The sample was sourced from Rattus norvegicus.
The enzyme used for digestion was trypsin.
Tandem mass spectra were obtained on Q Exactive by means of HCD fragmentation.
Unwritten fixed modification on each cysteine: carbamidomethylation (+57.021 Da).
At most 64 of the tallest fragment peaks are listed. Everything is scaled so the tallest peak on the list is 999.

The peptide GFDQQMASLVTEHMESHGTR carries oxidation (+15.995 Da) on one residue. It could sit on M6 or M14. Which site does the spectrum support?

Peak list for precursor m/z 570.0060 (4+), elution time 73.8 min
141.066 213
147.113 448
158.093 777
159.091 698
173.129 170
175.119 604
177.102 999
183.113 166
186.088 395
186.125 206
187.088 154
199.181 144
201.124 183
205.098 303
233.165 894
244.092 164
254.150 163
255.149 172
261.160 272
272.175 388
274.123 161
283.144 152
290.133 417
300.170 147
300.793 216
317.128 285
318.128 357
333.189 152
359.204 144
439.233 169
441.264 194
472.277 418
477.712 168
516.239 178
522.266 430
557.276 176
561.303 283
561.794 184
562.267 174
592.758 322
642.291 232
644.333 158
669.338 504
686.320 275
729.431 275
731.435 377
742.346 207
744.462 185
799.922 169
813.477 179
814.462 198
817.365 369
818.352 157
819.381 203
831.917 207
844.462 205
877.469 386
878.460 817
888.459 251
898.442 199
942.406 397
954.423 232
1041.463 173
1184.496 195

The modification sits at M6, so the peptide is GFDQQM(+15.99)ASLVTEHMESHGTR. ion(s): y10(2+) at 592.758, y11(2+) at 642.291 and y7 at 817.365 | fits: M6 | does not fit: M14.

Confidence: 99%
Peak annotations: y1 (175.119); y3 (333.189); y5 (557.276); y6 (686.320); y7 (817.365); y8 (954.423); y8(2+) (477.712); y10 (1184.496); y10(2+) (592.758); y11(2+) (642.291); y13(2+) (742.346); b2 (205.098); y1-NH3 (158.093); b2-H2O (187.088); a2 (177.102)
Likely co-fragmented peptide: KPEEVDDEVFYSPR (3+, m/z 570.61): y3 (359.204); y4 (522.266); y5 (669.338); b8 (942.406)